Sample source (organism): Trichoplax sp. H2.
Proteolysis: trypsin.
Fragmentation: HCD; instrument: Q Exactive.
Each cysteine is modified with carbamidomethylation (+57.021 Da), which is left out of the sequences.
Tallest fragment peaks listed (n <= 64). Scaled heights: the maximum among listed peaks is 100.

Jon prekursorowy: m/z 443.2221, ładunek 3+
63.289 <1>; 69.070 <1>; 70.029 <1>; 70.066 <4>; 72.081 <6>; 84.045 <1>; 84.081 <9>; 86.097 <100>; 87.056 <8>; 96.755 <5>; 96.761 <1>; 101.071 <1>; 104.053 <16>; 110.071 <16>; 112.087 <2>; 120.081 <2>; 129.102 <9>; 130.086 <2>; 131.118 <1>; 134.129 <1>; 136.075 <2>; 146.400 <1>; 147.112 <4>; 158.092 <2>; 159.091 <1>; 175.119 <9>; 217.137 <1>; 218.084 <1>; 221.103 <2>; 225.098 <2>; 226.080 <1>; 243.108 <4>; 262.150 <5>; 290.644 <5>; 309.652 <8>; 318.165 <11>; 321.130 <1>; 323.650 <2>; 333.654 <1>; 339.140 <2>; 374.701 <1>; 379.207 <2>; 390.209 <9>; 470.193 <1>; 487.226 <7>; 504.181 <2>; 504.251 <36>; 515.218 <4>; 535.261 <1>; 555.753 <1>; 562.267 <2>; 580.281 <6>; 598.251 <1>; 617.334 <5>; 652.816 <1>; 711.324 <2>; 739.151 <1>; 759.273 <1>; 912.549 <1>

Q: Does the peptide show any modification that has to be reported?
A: None to report.

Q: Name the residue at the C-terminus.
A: Arginine, symbol R.

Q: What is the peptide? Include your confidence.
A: IQHSNMLNQSR
Assignment confidence: near certain, 99%
Alternative assignments: none close

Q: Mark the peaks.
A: 175.12 [y1], 262.15 [y2], 390.21 [y3], 504.25 [y4], 617.33 [y5], 379.21 [b3], 580.28 [b5], 290.64 [b5^2+], 711.32 [b6], 158.09 [y1-17], 487.23 [y4-17], 562.27 [b5-18], 225.10 [internal-HS], 243.11 [internal-NQ], 321.13 [internal-HSN-18], 339.14 [internal-HSN], 84.05 [immonium Q-17], 86.10 [immonium L/I], 87.06 [immonium N], 101.07 [immonium Q], 104.05 [immonium M], 110.07 [immonium H], 112.09 [immonium R-17]

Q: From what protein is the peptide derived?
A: V-type proton ATPase subunit E (TRIADDRAFT_63784, B3RT30, Trichoplax adhaerens), residues 70 to 80.

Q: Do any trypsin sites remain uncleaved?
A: None.